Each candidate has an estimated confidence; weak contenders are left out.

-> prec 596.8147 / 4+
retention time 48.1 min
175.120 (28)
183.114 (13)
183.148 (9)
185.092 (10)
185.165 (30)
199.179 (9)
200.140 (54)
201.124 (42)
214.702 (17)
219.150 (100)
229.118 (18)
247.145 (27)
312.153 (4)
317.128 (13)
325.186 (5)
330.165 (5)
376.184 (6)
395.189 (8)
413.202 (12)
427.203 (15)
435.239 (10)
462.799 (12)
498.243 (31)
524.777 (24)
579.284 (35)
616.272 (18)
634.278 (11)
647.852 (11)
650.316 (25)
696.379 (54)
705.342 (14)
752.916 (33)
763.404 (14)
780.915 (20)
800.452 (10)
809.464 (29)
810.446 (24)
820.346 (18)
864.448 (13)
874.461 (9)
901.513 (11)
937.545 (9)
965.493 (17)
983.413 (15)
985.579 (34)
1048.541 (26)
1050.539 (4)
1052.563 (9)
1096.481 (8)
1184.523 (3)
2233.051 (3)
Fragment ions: 175.120 y(1)+ | 219.150 a(2)+ | 247.145 b(2)+ | 325.186 internal PLN | 376.184 b(3)+ | 427.203 y(3)+ | 498.243 y(4)+ | 647.852 y(11)++ | 696.379 y(6)+ | 752.916 y(13)++ | 809.464 y(7)+ | 874.461 y(15)++ | 937.545 y(8)+
Candidate: FVEFNKDPLNQDKIVVAHDR
P(correct): 99%
Molecular formula: C107H166N30O32
Monoisotopic mass: 2383.2284 Da
Mass error: +0.5 ppm
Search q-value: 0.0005
Source protein: Eukaryotic translation initiation factor 3 subunit I (PF3D7_0716800, Q8IBT2)
Measured neutral mass: 2383.230 Da
Residues whose order the peaks leave open: F1-V2, F4-N5, K6-D7, P8-L9, N10-D12, H18-D19

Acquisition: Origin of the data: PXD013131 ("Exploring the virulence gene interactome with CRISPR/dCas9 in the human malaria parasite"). The sample was sourced from Plasmodium falciparum 3D7. Sample details: strain: 3D7. Enzymatic digestion was performed using trypsin. Run on Q Exactive HF-X, fragmented with HCD.